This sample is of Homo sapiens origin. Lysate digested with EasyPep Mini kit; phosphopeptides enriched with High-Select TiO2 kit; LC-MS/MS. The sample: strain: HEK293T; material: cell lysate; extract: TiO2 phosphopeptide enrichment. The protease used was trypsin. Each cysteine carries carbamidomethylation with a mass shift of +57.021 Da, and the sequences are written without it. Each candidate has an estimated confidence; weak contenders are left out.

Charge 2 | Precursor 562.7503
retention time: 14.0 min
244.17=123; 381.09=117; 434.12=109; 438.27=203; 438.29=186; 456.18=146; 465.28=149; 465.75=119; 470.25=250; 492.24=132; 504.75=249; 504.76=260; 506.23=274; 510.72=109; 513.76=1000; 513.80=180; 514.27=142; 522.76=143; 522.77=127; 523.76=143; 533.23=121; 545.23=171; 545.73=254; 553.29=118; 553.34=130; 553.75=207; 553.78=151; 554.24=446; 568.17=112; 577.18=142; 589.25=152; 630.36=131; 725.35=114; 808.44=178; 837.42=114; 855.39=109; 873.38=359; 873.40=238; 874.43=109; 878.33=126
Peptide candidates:
- NHY[+79.9663]VVGAER 0.90
Modifications: phosphorylation on Y3 | Chemical formula: C45H70N15O17P | Theoretical neutral mass: 1123.4812 Da | Precursor error: +4.3 ppm | Matched intensity: 31% | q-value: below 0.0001 | Observed mass: 1123.486 Da | Order taken from the database: N1-H2, V4-R9
Assigned peaks: 630.36 is y6; 873.38 is y7; 855.39 is y7-H2O; 577.18 is b4-NH3; 513.76 is prec-H3PO4²⁺; 553.75 is prec-H2O²⁺; 554.24 is prec-NH3²⁺